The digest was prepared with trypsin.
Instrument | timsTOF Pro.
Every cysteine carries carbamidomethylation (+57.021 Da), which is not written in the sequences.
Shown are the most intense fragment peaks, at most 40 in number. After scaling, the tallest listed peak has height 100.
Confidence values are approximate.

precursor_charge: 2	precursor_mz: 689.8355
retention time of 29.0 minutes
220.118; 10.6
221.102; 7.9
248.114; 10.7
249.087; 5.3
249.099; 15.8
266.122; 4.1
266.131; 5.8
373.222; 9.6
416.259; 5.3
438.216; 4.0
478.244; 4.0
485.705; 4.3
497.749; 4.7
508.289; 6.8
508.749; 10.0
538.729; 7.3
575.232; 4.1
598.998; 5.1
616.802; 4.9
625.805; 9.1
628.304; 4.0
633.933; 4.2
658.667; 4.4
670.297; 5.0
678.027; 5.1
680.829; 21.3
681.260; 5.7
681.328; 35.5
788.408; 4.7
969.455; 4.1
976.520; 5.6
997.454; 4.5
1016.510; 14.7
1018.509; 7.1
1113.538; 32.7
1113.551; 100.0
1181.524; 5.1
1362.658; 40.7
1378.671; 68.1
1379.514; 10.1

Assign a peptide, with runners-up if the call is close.
1. QHPPMEGWIQR: 99%

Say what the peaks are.
248.11 (b_2-H2O); 249.10 (b_2-NH3); 266.12 (b_2); 416.26 (y_3); 508.75 (y_8 2+); 616.80 (y_10-H2O 2+); 625.81 (y_10 2+); 680.83 (precursor-H2O 2+); 681.33 (precursor-NH3 2+); 788.41 (y_6); 1016.51 (y_8); 1113.55 (y_9)

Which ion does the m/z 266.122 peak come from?
The signal at m/z 266.122 is annotated b_2: the first 2 residues (QH), charge 1+.

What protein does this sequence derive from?
M28-family zinc peptidase (CCNA_03205, A0A0H3CE84), residues 238 to 248.